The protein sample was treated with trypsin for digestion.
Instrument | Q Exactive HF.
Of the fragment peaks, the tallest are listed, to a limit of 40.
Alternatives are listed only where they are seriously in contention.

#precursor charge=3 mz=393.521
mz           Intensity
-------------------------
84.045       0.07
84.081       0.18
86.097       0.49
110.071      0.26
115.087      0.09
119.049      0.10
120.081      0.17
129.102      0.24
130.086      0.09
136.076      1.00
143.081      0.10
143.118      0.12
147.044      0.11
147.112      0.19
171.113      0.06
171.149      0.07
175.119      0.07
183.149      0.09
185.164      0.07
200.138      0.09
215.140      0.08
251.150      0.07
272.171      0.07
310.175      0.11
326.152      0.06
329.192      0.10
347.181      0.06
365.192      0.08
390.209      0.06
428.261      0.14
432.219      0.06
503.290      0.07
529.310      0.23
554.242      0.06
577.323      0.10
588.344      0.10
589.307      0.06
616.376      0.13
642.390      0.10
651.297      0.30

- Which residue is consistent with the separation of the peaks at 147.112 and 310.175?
  Spacing 163.063 -> tyrosine (Y), residue mass 163.063.

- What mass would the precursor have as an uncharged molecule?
  1177.541 Da, where the mass equals 3 times (m/z − 1.00728).

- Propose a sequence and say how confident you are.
  1. YNLHPDEYK [99%]

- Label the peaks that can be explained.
  imm. E-H2O (84.045), imm. K-NH3 (84.081), imm. L/I (86.097), imm. H (110.071), y1-H2O (129.102), y1-NH3 (130.086), imm. Y (136.076), y1 (147.112), internal LH (251.150), y2 (310.175), y5++ (326.152), internal NLH (365.192), y4 (554.242), y5 (651.297)
Probable co-eluting peptide: AALTVGPR (2+, m/z 392.74): b2 (143.081), y1 (175.119), y2 (272.171), y3 (329.192), y4 (428.261), y5 (529.310), y6 (642.390)